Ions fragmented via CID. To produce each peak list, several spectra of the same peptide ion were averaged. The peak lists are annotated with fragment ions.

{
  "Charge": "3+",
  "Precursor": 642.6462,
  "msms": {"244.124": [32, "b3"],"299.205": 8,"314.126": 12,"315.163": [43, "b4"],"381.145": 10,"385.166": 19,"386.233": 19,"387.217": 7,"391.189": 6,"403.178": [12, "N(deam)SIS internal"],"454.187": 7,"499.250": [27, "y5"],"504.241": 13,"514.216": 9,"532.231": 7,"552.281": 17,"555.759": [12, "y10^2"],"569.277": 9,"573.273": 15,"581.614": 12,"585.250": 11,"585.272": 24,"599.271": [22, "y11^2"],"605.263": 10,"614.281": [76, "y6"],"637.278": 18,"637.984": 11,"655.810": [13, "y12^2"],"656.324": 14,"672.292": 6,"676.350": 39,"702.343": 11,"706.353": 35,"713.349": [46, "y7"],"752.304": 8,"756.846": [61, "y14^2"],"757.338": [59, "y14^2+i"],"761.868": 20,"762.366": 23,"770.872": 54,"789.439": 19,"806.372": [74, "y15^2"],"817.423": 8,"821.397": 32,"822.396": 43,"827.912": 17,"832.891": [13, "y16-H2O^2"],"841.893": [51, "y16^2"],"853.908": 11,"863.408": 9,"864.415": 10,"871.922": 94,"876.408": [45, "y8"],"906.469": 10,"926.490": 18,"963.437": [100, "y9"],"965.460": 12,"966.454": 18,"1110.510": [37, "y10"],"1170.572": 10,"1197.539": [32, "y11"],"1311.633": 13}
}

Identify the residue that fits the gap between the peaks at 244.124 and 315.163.
A difference of 71.039 is observed; it matches alanine (A), residue mass 71.037.

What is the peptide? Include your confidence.
- SGVAVN(deam)SISFSYVDSAGHK (secure, 99%)

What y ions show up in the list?
y5, y6, y7, y8, y9, y10, y11, y12, y14, y15 and y16.

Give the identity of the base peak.
The peak at m/z 963.437 is assigned to y9, which represents the last 9 residues (SYVDSAGHK), charge 1+.

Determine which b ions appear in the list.
b3 and b4.

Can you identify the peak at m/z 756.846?
The identity of the m/z 756.846 peak is y14^2: the last 14 residues (NSISFSYVDSAGHK), charge 2+.